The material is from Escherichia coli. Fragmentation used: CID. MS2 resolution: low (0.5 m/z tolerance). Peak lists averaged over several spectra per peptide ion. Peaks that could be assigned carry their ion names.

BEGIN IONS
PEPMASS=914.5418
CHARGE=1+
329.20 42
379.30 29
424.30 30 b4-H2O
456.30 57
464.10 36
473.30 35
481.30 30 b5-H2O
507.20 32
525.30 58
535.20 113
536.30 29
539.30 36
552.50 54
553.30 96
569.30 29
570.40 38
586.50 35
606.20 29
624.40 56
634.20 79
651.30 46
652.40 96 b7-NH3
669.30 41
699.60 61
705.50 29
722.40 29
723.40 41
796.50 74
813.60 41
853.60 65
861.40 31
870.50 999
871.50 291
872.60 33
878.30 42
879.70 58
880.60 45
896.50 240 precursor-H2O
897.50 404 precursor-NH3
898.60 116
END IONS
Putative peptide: TNLIGAVAR (prob. 99%)
Modified residues: none | Chemical formula: C39H71N13O12 | Calculated mass: 913.5345 Da | Intensity explained: 21% | Bonds covered: 0 of 8 | Protein match: Asparagine--tRNA ligase (asnS, P0A8M0) | Stretches of unproven order: T1-R9